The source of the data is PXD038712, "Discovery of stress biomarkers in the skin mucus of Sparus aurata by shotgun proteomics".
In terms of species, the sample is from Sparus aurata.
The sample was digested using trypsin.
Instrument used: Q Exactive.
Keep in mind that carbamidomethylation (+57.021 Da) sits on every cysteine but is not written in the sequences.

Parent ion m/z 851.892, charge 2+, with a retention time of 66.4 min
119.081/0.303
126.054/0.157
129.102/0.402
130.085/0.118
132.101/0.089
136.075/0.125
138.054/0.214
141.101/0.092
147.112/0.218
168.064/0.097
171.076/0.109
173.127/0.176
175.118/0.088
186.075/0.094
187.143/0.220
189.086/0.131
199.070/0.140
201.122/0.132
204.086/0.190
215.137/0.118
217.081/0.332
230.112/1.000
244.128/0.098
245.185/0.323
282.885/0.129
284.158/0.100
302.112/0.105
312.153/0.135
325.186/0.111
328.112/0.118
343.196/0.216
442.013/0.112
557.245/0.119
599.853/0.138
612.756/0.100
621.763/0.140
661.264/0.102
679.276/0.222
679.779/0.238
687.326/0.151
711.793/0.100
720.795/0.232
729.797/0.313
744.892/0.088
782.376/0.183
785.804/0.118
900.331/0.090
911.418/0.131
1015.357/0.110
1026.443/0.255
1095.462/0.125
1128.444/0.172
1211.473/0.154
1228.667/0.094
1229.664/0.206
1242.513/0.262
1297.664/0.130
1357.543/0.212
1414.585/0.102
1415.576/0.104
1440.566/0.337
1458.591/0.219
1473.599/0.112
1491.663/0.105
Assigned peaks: y1 +L at 132.101 | y2 +L at 245.185 | b2 +TQ at 230.112 | b3 +L at 343.196 | b7 at 782.376 | b8 +E at 911.418 | b9 +D at 1026.443 | b10^2+ +S at 557.245 | b11 +E at 1242.513 | b11^2+ at 621.763 | b12 +D at 1357.543 | b12^2+ at 679.276 | b13 +T at 1458.591 | b13^2+ at 729.797 | b3-18 at 325.186 | b10-18 at 1095.462 | b11-18^2+ at 612.756 | b13-18^2+ at 720.795 | ST-18 internal at 171.076 | LS-28 internal at 173.127 | TL-28 internal at 187.143 | ST internal at 189.086 | SE-18 internal at 199.070 | LS internal at 201.122 | TL internal at 215.137 | SE internal at 217.081 | b12^2+ isotope at 679.779
Rank 1: TQLSTHNEDSEDTLL [almost certain, 99%]
Mods: none | Chemical formula: C69H111N19O31 | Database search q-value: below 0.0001 | Taxon: Sparus aurata | Observed mass: 1701.769 Da | Order not fixed by the main ion series: T1-Q2, S4-N7